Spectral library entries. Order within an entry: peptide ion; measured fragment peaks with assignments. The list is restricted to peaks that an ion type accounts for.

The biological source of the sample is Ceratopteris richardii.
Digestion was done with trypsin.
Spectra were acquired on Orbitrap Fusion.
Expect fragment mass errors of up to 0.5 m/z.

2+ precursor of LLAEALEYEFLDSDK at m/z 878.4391
pico m/z 464.16, int. 2655 [y4]
pico m/z 724.42, int. 4107 [y6]
pico m/z 740.29, int. 5051 [b7]
pico m/z 835.30, int. 2719 [y7-H2O]
pico m/z 853.45, int. 3379 [y7]
pico m/z 869.49, int. 2988 [prec-H2O 2+]
pico m/z 1016.38, int. 10000 [y8]
pico m/z 1017.50, int. 5229 [y8 M+1]
pico m/z 1145.54, int. 8056 [y9]
pico m/z 1146.62, int. 4881 [y9 M+1]
pico m/z 1258.51, int. 6740 [y10]
pico m/z 1259.66, int. 3644 [y10 M+1]
pico m/z 1329.50, int. 4026 [y11]
pico m/z 1529.84, int. 3052 [y13]
Match confidence: high

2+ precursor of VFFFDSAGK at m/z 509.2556
pico m/z 219.16, int. 1976 [a2]
pico m/z 247.03, int. 1976 [b2]
pico m/z 362.30, int. 403 [y4]
pico m/z 386.21, int. 533 [y7 2+]
pico m/z 394.20, int. 347 [b3]
pico m/z 477.36, int. 393 [y5]
pico m/z 499.99, int. 2622 [prec-H2O 2+]
pico m/z 624.23, int. 1362 [y6]
pico m/z 625.23, int. 386 [y6 M+1]
pico m/z 771.37, int. 10000 [y7]
pico m/z 772.33, int. 4338 [y7 M+1]
pico m/z 918.38, int. 352 [y8]
Match confidence: high

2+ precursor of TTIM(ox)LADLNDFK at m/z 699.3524
pico m/z 294.10, int. 1736 [y2]
pico m/z 463.22, int. 1405 [b4]
pico m/z 523.34, int. 2472 [y4]
pico m/z 558.30, int. 1567 [b5-H2O]
pico m/z 576.22, int. 1372 [b5]
pico m/z 598.38, int. 9971 [y10 2+]
pico m/z 629.42, int. 1614 [b6-H2O]
pico m/z 636.38, int. 1436 [y5]
pico m/z 647.36, int. 1620 [b6]
pico m/z 690.54, int. 10000 [prec-H2O 2+]
pico m/z 751.38, int. 4724 [y6]
pico m/z 752.29, int. 1056 [y6 M+1]
pico m/z 762.46, int. 1251 [b7]
pico m/z 822.41, int. 6206 [y7]
pico m/z 823.30, int. 1560 [y7 M+1]
pico m/z 857.48, int. 1105 [b8-H2O]
pico m/z 875.37, int. 1395 [b8]
pico m/z 935.48, int. 3845 [y8]
pico m/z 936.55, int. 2191 [y8 M+1]
pico m/z 1082.46, int. 4470 [y9]
pico m/z 1083.46, int. 2013 [y9 M+1]
pico m/z 1104.55, int. 1169 [b10]
pico m/z 1195.61, int. 1483 [y10]
Match confidence: high